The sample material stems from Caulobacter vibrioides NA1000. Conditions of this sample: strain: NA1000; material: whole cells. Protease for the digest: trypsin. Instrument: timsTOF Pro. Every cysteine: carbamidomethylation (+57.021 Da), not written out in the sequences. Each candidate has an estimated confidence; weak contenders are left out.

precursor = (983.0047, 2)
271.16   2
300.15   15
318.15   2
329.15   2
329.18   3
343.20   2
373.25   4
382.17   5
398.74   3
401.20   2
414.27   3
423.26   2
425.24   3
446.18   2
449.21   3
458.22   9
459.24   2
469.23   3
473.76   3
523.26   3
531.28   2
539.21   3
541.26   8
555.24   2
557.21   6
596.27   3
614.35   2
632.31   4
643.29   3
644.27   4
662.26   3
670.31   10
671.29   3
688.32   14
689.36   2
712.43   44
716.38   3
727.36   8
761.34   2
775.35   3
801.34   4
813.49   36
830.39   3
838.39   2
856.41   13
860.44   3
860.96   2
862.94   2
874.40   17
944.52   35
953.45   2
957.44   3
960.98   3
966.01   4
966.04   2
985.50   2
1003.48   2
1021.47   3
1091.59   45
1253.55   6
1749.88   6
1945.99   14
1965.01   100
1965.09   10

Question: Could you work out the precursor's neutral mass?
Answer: 1963.995 Da, from (m/z − 1.00728) × 2.

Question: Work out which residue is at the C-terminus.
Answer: It is arginine (R).

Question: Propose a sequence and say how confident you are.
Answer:
1. IEGASTESVFMTPELVVR (0.99)

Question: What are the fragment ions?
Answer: [(300.15, "b3"), (373.25, "y3"), (458.22, "b5"), (541.26, "b6-H2O"), (670.31, "b7-H2O"), (688.32, "b7"), (712.43, "y6"), (775.35, "b8"), (813.49, "y7"), (856.41, "b9-H2O"), (874.40, "b9"), (944.52, "y8"), (1003.48, "b10-H2O"), (1021.47, "b10"), (1091.59, "y9"), (1253.55, "b12")]